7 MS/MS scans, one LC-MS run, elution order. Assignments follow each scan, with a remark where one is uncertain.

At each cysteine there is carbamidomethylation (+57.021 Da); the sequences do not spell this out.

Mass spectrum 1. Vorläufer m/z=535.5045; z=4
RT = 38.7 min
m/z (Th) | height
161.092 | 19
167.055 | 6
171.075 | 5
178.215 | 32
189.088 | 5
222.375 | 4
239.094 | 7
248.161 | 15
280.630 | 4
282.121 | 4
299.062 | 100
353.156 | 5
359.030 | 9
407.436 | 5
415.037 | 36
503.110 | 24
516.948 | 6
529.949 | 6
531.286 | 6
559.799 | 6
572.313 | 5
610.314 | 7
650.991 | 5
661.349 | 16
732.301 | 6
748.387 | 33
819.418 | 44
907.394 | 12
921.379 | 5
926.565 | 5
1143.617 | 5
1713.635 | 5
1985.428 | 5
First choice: STSGHAYTDTGK[+114.0429]ASGNLETK
Confidence in the match: fairly high, 90%
Modified residues: a diglycine remnant of ubiquitin on K12; Specificity: one end was not made by the enzyme; Order taken from the database: S1-T2, S3-D9, G15-E18, T19-K20
Marked peaks: 248.161 -> y2, 661.349 -> y6, 748.387 -> y7, 819.418 -> y8, 531.286 -> y9(2+), 559.799 -> y10(2+), 610.314 -> y11(2+), 189.088 -> b2, 171.075 -> b2-H2O, 161.092 -> a2, 282.121 -> int SGH, 353.156 -> int SGHA

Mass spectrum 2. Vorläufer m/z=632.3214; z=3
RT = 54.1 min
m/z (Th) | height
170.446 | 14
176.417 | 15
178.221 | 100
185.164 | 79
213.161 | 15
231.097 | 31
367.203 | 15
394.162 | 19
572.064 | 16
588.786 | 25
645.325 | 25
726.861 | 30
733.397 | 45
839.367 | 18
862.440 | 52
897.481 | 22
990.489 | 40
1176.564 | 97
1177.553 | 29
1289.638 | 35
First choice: not identified

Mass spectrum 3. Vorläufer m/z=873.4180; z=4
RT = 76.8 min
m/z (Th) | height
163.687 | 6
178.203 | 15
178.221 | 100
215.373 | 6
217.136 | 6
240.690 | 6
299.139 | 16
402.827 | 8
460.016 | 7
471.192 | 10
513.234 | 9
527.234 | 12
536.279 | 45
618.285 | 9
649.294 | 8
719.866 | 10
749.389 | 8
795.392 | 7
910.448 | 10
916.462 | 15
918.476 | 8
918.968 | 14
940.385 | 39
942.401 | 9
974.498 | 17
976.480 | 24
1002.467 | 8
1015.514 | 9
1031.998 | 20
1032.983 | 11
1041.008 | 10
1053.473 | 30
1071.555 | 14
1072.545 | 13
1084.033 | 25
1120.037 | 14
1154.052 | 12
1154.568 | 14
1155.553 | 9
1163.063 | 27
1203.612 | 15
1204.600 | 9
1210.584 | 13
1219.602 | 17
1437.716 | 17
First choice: YYGQN[+0.9840]GQQILSASQDGTLQSFSTVHEK[+114.0429]FNK
Confidence in the match: medium, 80%
Close rivals: none of these [very low, 20%]
Marked peaks: 916.462 -> y6, 1203.612 -> y9, 1437.716 -> y11, 918.968 -> y15(2+), 976.480 -> y16(2+), 1084.033 -> y18(2+), 1163.063 -> y20(2+), 1219.602 -> y21(2+), 940.385 -> b8, 1053.473 -> b9, 910.448 -> y15-NH3(2+), 1031.998 -> y17-NH3(2+), 1154.052 -> y20-H2O(2+), 1210.584 -> y21-H2O(2+), 299.139 -> a2

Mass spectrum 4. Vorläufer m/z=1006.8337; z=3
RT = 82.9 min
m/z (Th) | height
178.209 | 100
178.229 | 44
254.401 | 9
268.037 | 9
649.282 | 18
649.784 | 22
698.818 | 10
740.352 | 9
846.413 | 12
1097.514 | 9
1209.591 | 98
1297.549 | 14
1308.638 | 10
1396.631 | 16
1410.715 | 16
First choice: ETAHSVLGSDANDVVITVPFDFGEK[+114.0429]QK picked at isotope +1
Confidence in the match: low, 55%
Close rivals: none of these [low, 45%]
Marked peaks: 1209.591 -> y9, 1308.638 -> y10, 1297.549 -> b13, 649.282 -> b13(2+), 1396.631 -> b14, 698.818 -> b14(2+), 846.413 -> b17-H2O(2+), 649.784 -> b13(2+) 13C

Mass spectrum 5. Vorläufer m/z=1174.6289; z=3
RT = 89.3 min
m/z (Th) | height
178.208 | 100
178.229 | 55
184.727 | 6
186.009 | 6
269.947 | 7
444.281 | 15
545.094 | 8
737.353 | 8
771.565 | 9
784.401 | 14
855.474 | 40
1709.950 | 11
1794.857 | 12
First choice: EPLPPIQQHIWNMLNPPAEVTTK[+114.0429]SQIPLSK picked at isotope +1
Confidence in the match: low, 60%
Close rivals: none of these [low, 40%]
Marked peaks: 444.281 -> y4, 1709.950 -> y15, 855.474 -> y15(2+), 784.401 -> b13-NH3(2+)

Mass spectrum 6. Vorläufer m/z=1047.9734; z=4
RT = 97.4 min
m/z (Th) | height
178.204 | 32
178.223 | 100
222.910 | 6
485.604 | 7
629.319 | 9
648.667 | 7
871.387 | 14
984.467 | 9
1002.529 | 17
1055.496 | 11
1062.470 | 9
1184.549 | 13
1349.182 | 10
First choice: LAFVEEK[+114.0429]APAQQNSYDCGMYVICNTEALCQNFFR picked at isotope +1
Confidence in the match: low, 55%
Close rivals: none of these [low, 45%]
Marked peaks: 871.387 -> y6, 984.467 -> y7, 1055.496 -> y8, 1184.549 -> y9, 1002.529 -> b8

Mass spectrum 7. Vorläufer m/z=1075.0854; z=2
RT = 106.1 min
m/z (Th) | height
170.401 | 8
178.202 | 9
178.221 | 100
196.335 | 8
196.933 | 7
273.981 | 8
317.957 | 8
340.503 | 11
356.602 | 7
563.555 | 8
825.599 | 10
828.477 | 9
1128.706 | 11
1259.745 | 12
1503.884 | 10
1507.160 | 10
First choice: FDDPGLMLMGFK[+114.0429]PLVLLK picked at isotope +1
Confidence in the match: very low, 30%
Close rivals: FDDPGLMLMGFKPLVLLK[+114.0429] picked at isotope +1 [very low, 30%]; none of these [low, 40%]
Too few site-determining ions to place the modification firmly.
Marked peaks (first sequence): 1128.706 -> y9, 1259.745 -> y10, 1503.884 -> y12

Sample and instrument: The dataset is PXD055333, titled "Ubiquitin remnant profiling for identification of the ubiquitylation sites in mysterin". Organism(s): Homo sapiens. The study maps ubiquitylation sites in the ubiquitin ligase mysterin by ubiquitin remnant (K-ε-GG) profiling. HEK293T cells transiently expressed FLAG-tagged wild-type mysterin or its RING finger, RZ finger, ATPase, or combined mutants, or an empty mock control, each in duplicate. Sample details: strain: HEK293T; material: cells; genotype: mysterin RING finger mutant (H4014N) overexpression; extract: K-ε-GG ubiquitin remnant peptide enrichment. Proteins were proteolysed with trypsin. Setup: Orbitrap Fusion Lumos, HCD.